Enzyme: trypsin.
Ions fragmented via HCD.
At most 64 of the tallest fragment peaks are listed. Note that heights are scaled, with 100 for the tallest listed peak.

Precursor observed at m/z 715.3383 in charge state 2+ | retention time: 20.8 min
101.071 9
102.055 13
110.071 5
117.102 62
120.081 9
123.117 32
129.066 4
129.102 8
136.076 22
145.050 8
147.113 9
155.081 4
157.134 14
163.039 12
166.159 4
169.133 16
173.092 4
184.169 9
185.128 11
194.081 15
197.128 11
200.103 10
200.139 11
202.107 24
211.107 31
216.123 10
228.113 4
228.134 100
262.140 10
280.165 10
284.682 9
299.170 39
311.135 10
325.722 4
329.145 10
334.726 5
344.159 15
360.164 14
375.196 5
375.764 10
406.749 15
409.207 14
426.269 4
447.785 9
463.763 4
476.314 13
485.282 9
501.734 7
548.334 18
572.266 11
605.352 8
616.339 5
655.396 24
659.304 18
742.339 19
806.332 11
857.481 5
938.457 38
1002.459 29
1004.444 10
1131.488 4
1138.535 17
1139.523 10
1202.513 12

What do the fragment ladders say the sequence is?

Precursor m/z = 715.3383, charge = 2+, neutral mass = 1428.662 Da.

The y ladder begins at 19.018 (water plus a proton) and is read from the C-terminus:
y1 147.113: +128.095 = K
y2 262.140: +115.027 = D
y3 409.207: +147.067 = F
y4 572.266: +163.059 = Y
y5 659.304: +87.038 = S
y6 806.332: +147.028 = M(+15.99)
y8 1002.459: +196.127 = a gap that fits P + V (order open)
y9 1131.488: +129.029 = E
Difference between MH+ and the last y ion: 298.18 = an unread stretch

Beginning at a proton (1.007), read the b ions from the N-terminus:
b2 228.134: +227.127 = a gap that fits A + R, or L/I + N, or Q + V (order open)
b3 299.170: +71.036 = A

Combined: [gap 227.127]AE[gap 196.127]M[Oxidation]SYFDK. These steps give only the mass of each gap.

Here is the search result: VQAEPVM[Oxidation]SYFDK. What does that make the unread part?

The gap of 227.127 is VQ, calculated 227.127.
The gap of 196.127 is PV, calculated 196.121.
The peptide's calculated mass is 1428.660 Da.

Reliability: very high, 99%
Assignments: 101.071 [immonium Q], 102.055 [immonium E], 120.081 [immonium F], 129.102 [y1-H2O+], 136.076 [immonium Y], 147.113 [y1+], 200.139 [a2+], 211.107 [b2-NH3+], 228.134 [b2+], 262.140 [y2+], 299.170 [b3+], 311.135 [QAE-H2O internal], 329.145 [QAE internal], 409.207 [y3+], 501.734 [y8++], 572.266 [y4+], 659.304 [y5+], 742.339 [y6-CH4SO+], 806.332 [y6+], 938.457 [y8-CH4SO+], 1002.459 [y8+], 1004.444 [b9-NH3+], 1131.488 [y9+], 1138.535 [y10-CH4SO+]